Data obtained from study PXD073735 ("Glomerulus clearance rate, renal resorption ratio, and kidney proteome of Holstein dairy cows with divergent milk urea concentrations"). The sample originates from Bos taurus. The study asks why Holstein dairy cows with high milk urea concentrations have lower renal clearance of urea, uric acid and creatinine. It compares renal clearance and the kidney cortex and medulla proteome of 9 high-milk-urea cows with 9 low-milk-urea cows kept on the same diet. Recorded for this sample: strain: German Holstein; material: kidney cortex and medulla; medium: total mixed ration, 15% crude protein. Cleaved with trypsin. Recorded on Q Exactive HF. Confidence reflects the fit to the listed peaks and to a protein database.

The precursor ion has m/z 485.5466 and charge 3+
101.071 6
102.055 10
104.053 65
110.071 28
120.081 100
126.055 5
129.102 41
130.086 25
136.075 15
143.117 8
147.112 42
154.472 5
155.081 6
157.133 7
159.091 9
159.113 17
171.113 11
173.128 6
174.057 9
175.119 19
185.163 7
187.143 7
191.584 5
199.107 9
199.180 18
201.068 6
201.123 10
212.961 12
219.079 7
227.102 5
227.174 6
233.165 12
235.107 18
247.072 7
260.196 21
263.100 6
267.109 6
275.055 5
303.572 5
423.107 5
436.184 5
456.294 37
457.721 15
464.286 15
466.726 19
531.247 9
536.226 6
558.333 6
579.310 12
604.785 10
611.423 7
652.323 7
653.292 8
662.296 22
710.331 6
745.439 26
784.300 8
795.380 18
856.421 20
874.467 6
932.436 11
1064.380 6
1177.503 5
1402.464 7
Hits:
1) MDFEHTDN(deam)GFLK: very strong, 99%
Formula: C64H91N15O22S | Theoretical neutral mass: 1453.6184 Da | Intensity explained: 57% | Backbone bonds with an ion: 9 of 11 | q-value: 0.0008 | Protein match: Acyl-coenzyme A oxidase (ACOX2, A0AAA9TCA5) | Residues: 246-257 | Protein's organism: Bos taurus
Peak assignments:
120.081,imm. F
104.053,imm. M
147.112,y1
129.102,y1-H2O
110.071,imm. H
130.086,y1-NH3
662.296,y11++
260.196,y2
466.726,y8++
795.380,y7
235.107,DF-CO internal
457.721,y8-H2O++
464.286,y4
579.310,y5
932.436,y8
102.055,imm. E
604.785,y10++
531.247,y9++
653.292,y11-H2O++
247.072,b2
219.079,a2
267.109,EH internal
263.100,DF internal